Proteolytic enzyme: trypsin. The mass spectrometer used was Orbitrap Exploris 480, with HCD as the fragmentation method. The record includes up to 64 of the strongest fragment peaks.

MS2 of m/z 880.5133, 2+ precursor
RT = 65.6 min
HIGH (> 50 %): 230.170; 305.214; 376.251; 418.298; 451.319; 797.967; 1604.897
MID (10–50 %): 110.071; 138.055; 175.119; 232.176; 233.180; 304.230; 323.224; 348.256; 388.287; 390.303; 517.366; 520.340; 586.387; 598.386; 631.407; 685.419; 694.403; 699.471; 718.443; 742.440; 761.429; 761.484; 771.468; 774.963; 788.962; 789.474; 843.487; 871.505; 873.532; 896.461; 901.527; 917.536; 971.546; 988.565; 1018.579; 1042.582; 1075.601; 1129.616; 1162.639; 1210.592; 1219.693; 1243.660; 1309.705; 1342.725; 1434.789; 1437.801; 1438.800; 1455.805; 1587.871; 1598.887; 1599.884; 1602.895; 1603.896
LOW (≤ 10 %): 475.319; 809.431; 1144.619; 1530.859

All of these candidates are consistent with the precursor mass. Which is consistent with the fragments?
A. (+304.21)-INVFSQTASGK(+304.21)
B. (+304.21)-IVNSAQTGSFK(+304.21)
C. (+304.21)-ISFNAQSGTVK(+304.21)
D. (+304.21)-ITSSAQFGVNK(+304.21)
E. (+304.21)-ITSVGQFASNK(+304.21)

Answer: B
Matched b and y ions per candidate: 6 for A, 20 for B, 4 for C, 4 for D and 4 for E.

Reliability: confident, 99%
Labelled peaks: 305.21 whole tag, 418.30 b1+, 451.32 y1+, 390.30 a1+, 742.44 y4+, 517.37 b2+, 843.49 y5+, 1243.66 y9+, 917.54 b6+, 1342.73 y10+, 631.41 b3+, 1075.60 b8+, 789.47 b5+, 971.55 y6+, 1129.62 y8+, 718.44 b4+, 1018.58 b7+, 598.39 y2+, 685.42 y3+, 1042.58 y7+, 761.48 a5+, 1162.64 b9+, 771.47 b5-H2O+, 871.51 precursor-H2O++, 1309.71 b10+, 1144.62 b9-H2O+